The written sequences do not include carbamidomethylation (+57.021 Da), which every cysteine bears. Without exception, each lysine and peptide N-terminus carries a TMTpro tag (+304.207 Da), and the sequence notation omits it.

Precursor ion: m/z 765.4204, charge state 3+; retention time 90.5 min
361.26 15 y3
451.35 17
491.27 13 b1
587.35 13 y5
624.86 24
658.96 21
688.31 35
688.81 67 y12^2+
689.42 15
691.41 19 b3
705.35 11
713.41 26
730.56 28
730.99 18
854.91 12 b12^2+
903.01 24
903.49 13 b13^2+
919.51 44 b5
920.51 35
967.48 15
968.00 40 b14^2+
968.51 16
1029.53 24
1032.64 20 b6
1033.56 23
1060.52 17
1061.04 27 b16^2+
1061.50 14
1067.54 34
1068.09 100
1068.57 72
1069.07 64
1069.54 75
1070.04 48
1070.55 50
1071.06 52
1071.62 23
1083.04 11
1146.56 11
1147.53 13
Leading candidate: WAELDLVGTYVRPESVR
Probability correct: 90%
Modified residues: only the fixed ones
Theoretical neutral mass: 2293.2391 Da
Explained intensity: 24%
Backbone bonds with an ion: 8 of 16
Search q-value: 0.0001
Residues the ladder does not order: A2-E3, L4-D5, V7-R12, S15-V16

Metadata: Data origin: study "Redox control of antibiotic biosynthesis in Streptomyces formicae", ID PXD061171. Origin (species): Streptomyces formicae. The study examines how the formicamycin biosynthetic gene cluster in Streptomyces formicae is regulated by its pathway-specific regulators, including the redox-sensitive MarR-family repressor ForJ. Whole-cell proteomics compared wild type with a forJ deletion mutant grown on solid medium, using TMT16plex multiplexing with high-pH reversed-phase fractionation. Recorded for this sample: material: whole-cell biomass; medium: SFM agar; time: 5 days growth. Proteins were digested with trypsin. The fragmentation method was CID, and the measurements were made on Orbitrap Eclipse. MS2 resolution: low (0.5 m/z tolerance).